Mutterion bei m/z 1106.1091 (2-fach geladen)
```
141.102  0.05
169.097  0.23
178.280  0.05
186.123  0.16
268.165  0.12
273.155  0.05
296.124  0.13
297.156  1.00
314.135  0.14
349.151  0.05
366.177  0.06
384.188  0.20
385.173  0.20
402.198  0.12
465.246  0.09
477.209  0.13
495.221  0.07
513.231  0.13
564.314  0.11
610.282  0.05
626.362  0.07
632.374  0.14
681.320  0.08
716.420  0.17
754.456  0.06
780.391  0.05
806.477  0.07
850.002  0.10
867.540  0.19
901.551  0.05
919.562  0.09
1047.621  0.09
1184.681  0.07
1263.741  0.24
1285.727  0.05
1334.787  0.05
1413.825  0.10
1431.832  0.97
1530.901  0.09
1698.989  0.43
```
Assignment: (ac)-SSPAQPAVPAPLADLKIQHTK
Assignment confidence: confident, 99%
Could also be: -
PTMs: acetylation on the N-terminus; Formula: C99H163N27O30; Calculated mass: 2210.2059 Da; Error: -1.0 ppm; Bonds covered: 11 of 20; Species: Mus musculus; Precursor neutral mass: 2210.204 Da
Fragment assignments:
* 141.102 = PA-CO internal
* 169.097 = PA internal
* 268.165 = PAV internal
* 296.124 = b3-H2O+
* 297.156 = PAQ internal
* 314.135 = b3+
* 384.188 = SPAQ internal
* 385.173 = b4+
* 465.246 = PAQPA internal
* 495.221 = b5-H2O+
* 513.231 = b5+
* 564.314 = PAQPAV internal
* 610.282 = b6+
* 626.362 = y5+
* 632.374 = y11++
* 681.320 = b7+
* 716.420 = y13++
* 754.456 = y6+
* 780.391 = b8+
* 850.002 = y16++
* 867.540 = y7+
* 1263.741 = y11+
* 1334.787 = y12+
* 1413.825 = y13-H2O+
* 1431.832 = y13+
* 1530.901 = y14+
* 1698.989 = y16+

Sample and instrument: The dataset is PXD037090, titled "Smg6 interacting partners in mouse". The origin of the sample is Mus musculus. Sample details: material: chromatoid body from testis; genotype: Smg6 germ-cell conditional knockout (Ngn3-Cre); extract: DDX4 immunoprecipitation (chromatoid body isolation). Protein cleavage by trypsin. Instrument used: LTQ Orbitrap Elite. Fragmentation used: HCD.